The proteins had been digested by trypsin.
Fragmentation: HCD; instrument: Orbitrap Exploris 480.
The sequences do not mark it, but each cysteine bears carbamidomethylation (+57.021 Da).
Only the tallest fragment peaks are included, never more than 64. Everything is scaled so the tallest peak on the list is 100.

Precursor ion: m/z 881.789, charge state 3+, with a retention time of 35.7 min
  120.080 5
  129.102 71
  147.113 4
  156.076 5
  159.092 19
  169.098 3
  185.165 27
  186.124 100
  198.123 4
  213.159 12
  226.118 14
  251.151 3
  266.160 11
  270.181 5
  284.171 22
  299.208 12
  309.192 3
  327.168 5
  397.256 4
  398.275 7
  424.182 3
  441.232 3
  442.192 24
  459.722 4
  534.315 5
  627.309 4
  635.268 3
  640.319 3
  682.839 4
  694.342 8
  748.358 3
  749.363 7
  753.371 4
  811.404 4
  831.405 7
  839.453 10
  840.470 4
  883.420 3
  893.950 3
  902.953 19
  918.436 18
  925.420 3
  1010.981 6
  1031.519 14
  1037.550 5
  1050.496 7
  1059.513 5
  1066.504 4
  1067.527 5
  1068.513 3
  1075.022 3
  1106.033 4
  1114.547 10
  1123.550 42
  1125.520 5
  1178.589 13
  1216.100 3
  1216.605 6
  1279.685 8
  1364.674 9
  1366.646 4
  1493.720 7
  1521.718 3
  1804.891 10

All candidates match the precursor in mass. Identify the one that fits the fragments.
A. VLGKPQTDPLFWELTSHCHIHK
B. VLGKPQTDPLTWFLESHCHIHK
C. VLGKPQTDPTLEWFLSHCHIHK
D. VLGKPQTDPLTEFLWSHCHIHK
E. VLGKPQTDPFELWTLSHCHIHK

Pick C, VLGKPQTDPTLEWFLSHCHIHK. Matched b and y ions per candidate: 18 for A, 19 for B, 25 for C, 22 for D and 19 for E.

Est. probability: 0.99
Fragment ions:
- y1, 147.113
- y2, 284.171
- y3, 397.256
- y4, 534.315
- y5, 694.342
- y6, 831.405
- y7, 918.436
- y7++, 459.722
- y8, 1031.519
- y9, 1178.589
- y10, 1364.674
- y10++, 682.839
- y11, 1493.720
- y14, 1804.891
- y14++, 902.953
- y16++, 1010.981
- y17++, 1075.022
- y18++, 1123.550
- y20++, 1216.100
- b2, 213.159
- b3, 270.181
- b4, 398.275
- b8, 839.453
- b10, 1037.550
- b12, 1279.685
- y1-H2O, 129.102
- y2-H2O, 266.160
- y14-H2O++, 893.950
- y17-NH3++, 1066.504
- y18-H2O++, 1114.547
- a2, 185.165
- internal GK, 186.124
- internal PQ-CO, 198.123
- internal PQ, 226.118
- internal HI, 251.151
- internal LGK, 299.208
- internal PQT, 327.168
- internal PTLE, 441.232
- internal PQTD, 442.192
- internal PTLEW, 627.309
- Imm-F, 120.080
- Imm-W, 159.092
- y20++ isotope, 1216.605